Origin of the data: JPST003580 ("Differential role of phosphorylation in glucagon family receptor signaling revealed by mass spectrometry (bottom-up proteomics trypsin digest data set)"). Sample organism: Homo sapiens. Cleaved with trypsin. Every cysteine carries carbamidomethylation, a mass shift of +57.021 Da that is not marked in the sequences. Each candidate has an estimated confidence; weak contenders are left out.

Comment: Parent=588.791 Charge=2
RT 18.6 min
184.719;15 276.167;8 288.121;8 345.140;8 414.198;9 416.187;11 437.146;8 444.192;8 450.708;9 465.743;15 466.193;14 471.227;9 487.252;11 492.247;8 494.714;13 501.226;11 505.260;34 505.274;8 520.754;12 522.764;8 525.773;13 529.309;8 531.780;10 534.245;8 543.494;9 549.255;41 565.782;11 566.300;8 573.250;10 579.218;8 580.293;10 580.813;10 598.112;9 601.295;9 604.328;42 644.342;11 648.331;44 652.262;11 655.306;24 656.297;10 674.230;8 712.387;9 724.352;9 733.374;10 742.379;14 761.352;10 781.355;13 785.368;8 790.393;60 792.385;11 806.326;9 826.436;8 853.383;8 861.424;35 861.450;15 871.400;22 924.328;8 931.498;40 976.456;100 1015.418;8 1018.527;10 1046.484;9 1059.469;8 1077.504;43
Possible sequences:
  VTDAGEVTEAGK - 99%
Theoretical neutral mass: 1175.5670 Da
Share of listed intensity explained: 35%
Organism: Homo sapiens
Assignments:
184.719;15 [?] 276.167;8 [?] 288.121;8 [?] 345.140;8 [int TDAG] 414.198;9 [?] 416.187;11 [?] 437.146;8 [?] 444.192;8 [?] 450.708;9 [?] 465.743;15 [?] 466.193;14 [?] 471.227;9 [?] 487.252;11 [y5-H2O] 492.247;8 [?] 494.714;13 [?] 501.226;11 [?] 505.260;34 [y5] 505.274;8 [?] 520.754;12 [?] 522.764;8 [?] 525.773;13 [?] 529.309;8 [?] 531.780;10 [?] 534.245;8 [?] 543.494;9 [?] 549.255;41 [?] 565.782;11 [?] 566.300;8 [?] 573.250;10 [b6] 579.218;8 [?] 580.293;10 [?] 580.813;10 [?] 598.112;9 [?] 601.295;9 [?] 604.328;42 [y6] 644.342;11 [?] 648.331;44 [?] 652.262;11 [?] 655.306;24 [?] 656.297;10 [?] 674.230;8 [?] 712.387;9 [?] 724.352;9 [?] 733.374;10 [y7] 742.379;14 [?] 761.352;10 [?] 781.355;13 [?] 785.368;8 [?] 790.393;60 [y8] 792.385;11 [?] 806.326;9 [?] 826.436;8 [?] 853.383;8 [?] 861.424;35 [y9] 861.450;15 [?] 871.400;22 [?] 924.328;8 [?] 931.498;40 [?] 976.456;100 [y10] 1015.418;8 [?] 1018.527;10 [?] 1046.484;9 [?] 1059.469;8 [?] 1077.504;43 [y11]